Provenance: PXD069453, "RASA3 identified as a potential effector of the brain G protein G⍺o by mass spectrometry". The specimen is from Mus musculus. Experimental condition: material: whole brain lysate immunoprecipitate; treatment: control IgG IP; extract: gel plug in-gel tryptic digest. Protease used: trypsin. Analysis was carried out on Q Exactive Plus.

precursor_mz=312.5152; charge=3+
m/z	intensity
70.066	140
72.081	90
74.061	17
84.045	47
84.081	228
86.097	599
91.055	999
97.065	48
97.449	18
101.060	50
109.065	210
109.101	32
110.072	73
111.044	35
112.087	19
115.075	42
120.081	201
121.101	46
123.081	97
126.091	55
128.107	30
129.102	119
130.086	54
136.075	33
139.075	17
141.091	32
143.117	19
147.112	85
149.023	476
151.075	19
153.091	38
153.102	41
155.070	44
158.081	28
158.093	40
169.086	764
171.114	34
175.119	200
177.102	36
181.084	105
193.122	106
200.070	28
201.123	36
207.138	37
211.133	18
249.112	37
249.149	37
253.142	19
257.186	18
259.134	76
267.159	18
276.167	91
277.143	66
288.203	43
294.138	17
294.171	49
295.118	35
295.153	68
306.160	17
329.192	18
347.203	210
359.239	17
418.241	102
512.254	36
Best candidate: [+42.0106]-KFSLAATR
Assignment confidence: very low
Could also be: none
Precursor neutral mass: 934.524 Da
Explained peaks: 86.097 immonium L/I, 84.081 immonium K-NH3, 347.203 y3, 120.081 immonium F, 175.119 y1, 418.241 y4, 276.167 y2, 158.093 y1-NH3, 171.114 b1, 143.117 a1, 112.087 immonium R-NH3, 329.192 y3-H2O, 74.061 immonium T